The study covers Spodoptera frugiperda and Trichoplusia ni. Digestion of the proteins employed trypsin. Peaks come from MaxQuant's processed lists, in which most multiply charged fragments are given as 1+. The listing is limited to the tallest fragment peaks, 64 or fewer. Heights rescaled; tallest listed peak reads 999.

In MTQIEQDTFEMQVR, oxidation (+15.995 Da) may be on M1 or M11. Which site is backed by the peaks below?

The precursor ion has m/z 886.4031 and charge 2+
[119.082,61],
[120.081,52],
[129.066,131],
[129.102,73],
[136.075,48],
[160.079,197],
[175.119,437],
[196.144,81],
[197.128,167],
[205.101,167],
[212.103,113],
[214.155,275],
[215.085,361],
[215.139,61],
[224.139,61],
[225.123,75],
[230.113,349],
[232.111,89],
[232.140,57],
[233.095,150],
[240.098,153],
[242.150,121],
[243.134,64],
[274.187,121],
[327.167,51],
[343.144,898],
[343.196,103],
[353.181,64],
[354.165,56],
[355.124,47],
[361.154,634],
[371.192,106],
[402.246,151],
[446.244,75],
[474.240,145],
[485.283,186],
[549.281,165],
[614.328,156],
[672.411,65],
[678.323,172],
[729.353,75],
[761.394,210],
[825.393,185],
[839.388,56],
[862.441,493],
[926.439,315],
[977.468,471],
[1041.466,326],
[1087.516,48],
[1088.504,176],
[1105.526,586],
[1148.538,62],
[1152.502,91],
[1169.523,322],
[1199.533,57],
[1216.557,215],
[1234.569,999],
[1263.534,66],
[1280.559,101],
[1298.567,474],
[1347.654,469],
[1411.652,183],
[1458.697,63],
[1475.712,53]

For b3 at 361.154, y8 at 1041.466 and y10 at 1298.567, M11 gives a match and placement on M1 gives none. Site = M11; peptide = MTQIEQDTFEM[Oxidation]QVR.

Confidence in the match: 99%
Explained peaks: immonium F at 120.081, y1 at 175.119, a2 at 205.101, int TQ-H2O at 212.103, int QI-CO at 214.155, b2-H2O at 215.085, int IE-CO at 215.139, int IE-H2O at 225.123, int TQ at 230.113, b2 at 233.095, int QI at 242.150, int IE at 243.134, y2 at 274.187, b3-H2O at 343.144, int TQI at 343.196, int QIE-H2O at 353.181, b3 at 361.154, int QIE at 371.192, y3 at 402.246, a4 at 446.244, b4 at 474.240, y4-CH4SO at 485.283, y4 at 549.281, y5-CH4SO at 614.328, y5 at 678.323, y6-CH4SO at 761.394, y6 at 825.393, y7-CH4SO at 862.441, y7 at 926.439, y8-CH4SO at 977.468, y8 at 1041.466, y9-CH4SO at 1105.526, y9-NH3 at 1152.502, y9 at 1169.523, y10-CH4SO at 1234.569, y10-H2O at 1280.559, y10 at 1298.567, y11-CH4SO at 1347.654, y11 at 1411.652, y12-CH4SO at 1475.712